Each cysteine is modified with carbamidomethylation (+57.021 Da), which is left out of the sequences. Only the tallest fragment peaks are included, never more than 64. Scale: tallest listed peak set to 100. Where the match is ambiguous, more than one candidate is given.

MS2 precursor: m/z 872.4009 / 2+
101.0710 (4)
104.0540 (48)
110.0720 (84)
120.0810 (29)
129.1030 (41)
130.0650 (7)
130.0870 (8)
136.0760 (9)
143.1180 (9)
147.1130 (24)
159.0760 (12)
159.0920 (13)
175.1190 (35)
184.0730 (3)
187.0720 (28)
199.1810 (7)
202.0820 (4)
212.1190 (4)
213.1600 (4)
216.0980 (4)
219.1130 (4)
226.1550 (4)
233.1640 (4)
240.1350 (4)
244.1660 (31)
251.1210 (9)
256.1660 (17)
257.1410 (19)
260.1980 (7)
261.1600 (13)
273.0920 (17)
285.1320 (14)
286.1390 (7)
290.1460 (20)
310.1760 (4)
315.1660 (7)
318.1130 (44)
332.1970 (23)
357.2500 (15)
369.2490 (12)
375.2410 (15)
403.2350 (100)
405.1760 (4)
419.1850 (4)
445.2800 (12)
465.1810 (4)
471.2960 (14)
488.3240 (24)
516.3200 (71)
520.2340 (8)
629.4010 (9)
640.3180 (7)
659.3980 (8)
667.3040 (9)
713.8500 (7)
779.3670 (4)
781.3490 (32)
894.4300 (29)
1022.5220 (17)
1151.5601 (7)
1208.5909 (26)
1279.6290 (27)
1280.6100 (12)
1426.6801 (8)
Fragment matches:
* 104.0540 = Imm-M
* 120.0810 = Imm-F
* 159.0760 = a(2)
* 175.1190 = y(1)
* 187.0720 = b(2)
* 290.1460 = y(2)
* 315.1660 = GEK internal
* 318.1130 = b(3)
* 405.1760 = FAGE internal
* 419.1850 = y(3)
* 465.1810 = b(4)
* 520.2340 = y(4)
* 640.3180 = y(11)²⁺
* 667.3040 = y(5)
* 713.8500 = y(12)²⁺
* 779.3670 = y(13)²⁺
* 781.3490 = y(6)
* 894.4300 = y(7)
* 1022.5220 = y(8)
* 1151.5601 = y(9)
* 1208.5909 = y(10)
* 1279.6290 = y(11)
* 1426.6801 = y(12)
Hits:
#1 DAMFAGEKINFTEDR (99%)
Modifications: none
Elemental formula: C75H114N20O26S
Error: -3.5 ppm
Share of listed intensity explained: 38%
From protein: Glucose-6-phosphate isomerase (pgi-1, Q7S986)
Residues: 91-105
Organism: Neurospora crassa
Residues the ladder does not order: D1-A2

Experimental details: Species sampled: Neurospora crassa. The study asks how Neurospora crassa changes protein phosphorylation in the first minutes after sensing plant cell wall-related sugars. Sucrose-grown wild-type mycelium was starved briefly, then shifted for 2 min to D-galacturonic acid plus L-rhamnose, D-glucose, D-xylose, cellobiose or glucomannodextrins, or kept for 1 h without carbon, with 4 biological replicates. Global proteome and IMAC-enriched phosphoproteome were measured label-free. The peptides come from proteins digested with trypsin. Instrument: Q Exactive.